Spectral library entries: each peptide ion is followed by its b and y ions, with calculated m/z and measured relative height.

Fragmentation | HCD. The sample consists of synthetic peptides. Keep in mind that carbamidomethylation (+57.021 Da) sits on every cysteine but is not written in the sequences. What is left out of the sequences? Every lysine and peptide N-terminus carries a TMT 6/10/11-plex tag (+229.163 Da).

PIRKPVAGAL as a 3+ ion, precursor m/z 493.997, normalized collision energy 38
- 132.102 | 1000 "y1+";
- 203.139 | 407 "y2+";
- 260.160 | 74 "y3+";
- 298.708 | 185 "b3++";
- 327.223 | 19 "b1+";
- 331.198 | 74 "y4+";
- 440.307 | 148 "b2+";
- 477.337 | 222 "b4++";
- 520.843 | 93 "y8++";
- 527.319 | 167 "y6+";
- 575.397 | 185 "b6++";
- 577.385 | 74 "y9++";
- 610.916 | 241 "b7++";
- 639.427 | 759 "b8++";
- 674.945 | 259 "b9++";
- 884.577 | 37 "y7+"

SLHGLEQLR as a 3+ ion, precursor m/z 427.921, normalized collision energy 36
- 175.119 | 299 "y1+";
- 284.176 | 287 "b3++";
- 312.687 | 310 "b4++";
- 416.262 | 80 "y3+";
- 426.738 | 57 "y7++";
- 430.286 | 1000 "b2+";
- 433.750 | 57 "b6++";
- 545.304 | 264 "y4+";
- 658.388 | 138 "y5+";
- 715.410 | 736 "y6+"

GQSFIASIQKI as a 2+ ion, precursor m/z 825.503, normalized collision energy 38
- 287.192 | 360 "b1+";
- 415.250 | 560 "b2+";
- 489.360 | 560 "y2+";
- 502.282 | 560 "b3+";
- 617.418 | 650 "y3+";
- 649.351 | 1000 "b4+";
- 730.502 | 260 "y4+";
- 759.956 | 680 "b10++";
- 762.435 | 880 "b5+";
- 817.534 | 690 "y5+";
- 833.472 | 750 "b6+";
- 888.572 | 820 "y6+";
- 920.504 | 650 "b7+";
- 1001.656 | 290 "y7+";
- 1033.588 | 230 "b8+";
- 1148.724 | 180 "y8+";
- 1161.646 | 290 "b9+";
- 1235.756 | 210 "y9+"

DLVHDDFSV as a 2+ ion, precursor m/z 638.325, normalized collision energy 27
- 205.118 | 50 "y2+";
- 345.197 | 20 "b1+";
- 347.708 | 90 "b4++";
- 352.187 | 30 "y3+";
- 405.221 | 170 "b5++";
- 458.281 | 40 "b2+";
- 462.735 | 1000 "b6++";
- 536.269 | 810 "b7++";
- 557.350 | 180 "b3+";
- 579.785 | 690 "b8++";
- 582.241 | 20 "y5+";
- 694.409 | 100 "b4+";
- 719.299 | 60 "y6+";
- 809.435 | 50 "b5+";
- 924.462 | 70 "b6+";
- 931.452 | 10 "y8+";
- 1071.531 | 20 "b7+"